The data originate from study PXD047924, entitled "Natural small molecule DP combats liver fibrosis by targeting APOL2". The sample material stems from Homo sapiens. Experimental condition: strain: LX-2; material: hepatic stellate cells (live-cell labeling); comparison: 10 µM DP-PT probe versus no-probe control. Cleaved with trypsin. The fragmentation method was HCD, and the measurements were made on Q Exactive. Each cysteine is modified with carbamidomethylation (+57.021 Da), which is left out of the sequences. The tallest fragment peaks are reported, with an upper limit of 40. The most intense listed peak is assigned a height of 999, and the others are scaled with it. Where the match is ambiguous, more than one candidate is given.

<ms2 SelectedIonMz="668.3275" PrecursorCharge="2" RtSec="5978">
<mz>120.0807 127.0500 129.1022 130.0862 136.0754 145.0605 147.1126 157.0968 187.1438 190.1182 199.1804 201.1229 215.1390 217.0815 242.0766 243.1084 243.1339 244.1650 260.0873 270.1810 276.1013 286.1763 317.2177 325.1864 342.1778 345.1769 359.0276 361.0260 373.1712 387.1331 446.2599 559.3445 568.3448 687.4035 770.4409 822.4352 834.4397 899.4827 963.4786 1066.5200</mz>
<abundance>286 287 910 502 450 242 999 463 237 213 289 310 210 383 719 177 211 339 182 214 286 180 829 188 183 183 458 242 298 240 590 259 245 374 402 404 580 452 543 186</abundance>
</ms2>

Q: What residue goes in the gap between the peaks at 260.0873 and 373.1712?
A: Peak-to-peak difference 113.0839; matches leucine or isoleucine (L/I), residue mass 113.0841.

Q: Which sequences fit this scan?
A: (carb)-TDLEM(ox)QIEGLK, probability 0.90

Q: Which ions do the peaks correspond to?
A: y1-H2O (129.1022); y1-NH3 (130.0862); b1 (145.0605); y1 (147.1126); internal LE-CO (215.1390); b2-H2O (242.0766); internal LE (243.1339); b2 (260.0873); internal M(ox)Q (276.1013); y3 (317.2177); a3 (345.1769); b3 (373.1712); y4 (446.2599); y5 (559.3445); y6 (687.4035); y7-CH4SO (770.4409); y7 (834.4397); y8-CH4SO (899.4827); y8 (963.4786)

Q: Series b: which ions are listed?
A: b1, b2 and b3.

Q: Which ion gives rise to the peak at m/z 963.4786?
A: m/z: 963.4786 | Ion: y8 | Description: the last 8 residues (EMQIEGLK), charge 1+

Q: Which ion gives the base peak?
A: m/z 147.1126, ion y1, the last residue (K), charge 1+.